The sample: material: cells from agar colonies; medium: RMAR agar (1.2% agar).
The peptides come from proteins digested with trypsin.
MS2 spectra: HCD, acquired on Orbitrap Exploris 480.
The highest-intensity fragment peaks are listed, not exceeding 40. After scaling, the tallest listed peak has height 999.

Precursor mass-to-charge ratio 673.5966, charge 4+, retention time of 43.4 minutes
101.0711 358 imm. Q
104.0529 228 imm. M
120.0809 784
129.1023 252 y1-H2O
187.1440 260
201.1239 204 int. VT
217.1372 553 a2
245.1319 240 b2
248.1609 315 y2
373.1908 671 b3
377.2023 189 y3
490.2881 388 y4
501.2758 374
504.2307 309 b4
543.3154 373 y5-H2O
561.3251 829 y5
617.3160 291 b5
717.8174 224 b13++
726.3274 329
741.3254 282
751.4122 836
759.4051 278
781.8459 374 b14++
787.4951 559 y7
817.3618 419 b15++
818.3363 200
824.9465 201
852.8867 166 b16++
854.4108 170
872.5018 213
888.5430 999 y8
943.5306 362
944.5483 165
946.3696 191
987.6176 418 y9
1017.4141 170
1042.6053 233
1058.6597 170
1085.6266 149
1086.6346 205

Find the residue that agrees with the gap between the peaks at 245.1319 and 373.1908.
Observed 128.0589, residue mass 128.0586, matched to glutamine (Q).

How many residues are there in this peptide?
Its length is 25 residues.

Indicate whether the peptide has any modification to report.
No.

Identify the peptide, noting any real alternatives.
MLQMLGDSKEDADQAAVTILALETK, very high, 99%

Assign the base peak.
At m/z 888.5430: y8, corresponding to the last 8 residues (TILALETK), charge 1+.

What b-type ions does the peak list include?
b2, b3, b4, b5, b13, b14, b15 and b16.

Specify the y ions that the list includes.
y2, y3, y4, y5, y7, y8 and y9.